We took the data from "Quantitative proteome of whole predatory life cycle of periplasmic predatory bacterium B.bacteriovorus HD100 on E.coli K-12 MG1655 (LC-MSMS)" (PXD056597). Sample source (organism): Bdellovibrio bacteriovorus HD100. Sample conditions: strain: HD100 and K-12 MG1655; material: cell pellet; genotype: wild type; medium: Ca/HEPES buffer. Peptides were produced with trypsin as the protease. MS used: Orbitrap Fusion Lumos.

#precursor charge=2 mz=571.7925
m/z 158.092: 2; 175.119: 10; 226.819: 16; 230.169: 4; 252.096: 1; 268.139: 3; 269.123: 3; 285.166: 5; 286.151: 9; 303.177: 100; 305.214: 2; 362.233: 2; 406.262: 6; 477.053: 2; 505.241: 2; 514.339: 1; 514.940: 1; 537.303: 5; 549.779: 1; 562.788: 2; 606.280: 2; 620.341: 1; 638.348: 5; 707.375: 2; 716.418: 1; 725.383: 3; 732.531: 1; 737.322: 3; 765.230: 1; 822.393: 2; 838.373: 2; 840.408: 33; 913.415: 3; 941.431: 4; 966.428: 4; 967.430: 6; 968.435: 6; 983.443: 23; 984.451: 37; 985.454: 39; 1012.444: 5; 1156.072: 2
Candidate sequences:
  [TMTpro]-TMTSDQR (confident)
Elemental formula: C39[13C]7H80N12[15N]2O17S; Theoretical neutral mass: 1141.5722 Da; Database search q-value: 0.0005; Protein match: Bdellovibrio beta-sandwich domain-containing protein (Bd1369, Q6MN91); Position in protein: 382-388
Fragment assignments:
175.12: y(1)
303.18: y(2)
505.24: y(4)
606.28: y(5)
737.32: y(6)
406.26: b(1)
537.30: b(2)
638.35: b(3)
725.38: b(4)
840.41: b(5)
158.09: y(1)-NH3
285.17: y(2)-H2O
286.15: y(2)-NH3
620.34: b(3)-H2O
707.38: b(4)-H2O
822.39: b(5)-H2O
562.79: precursor-H2O²⁺
305.21: tag ion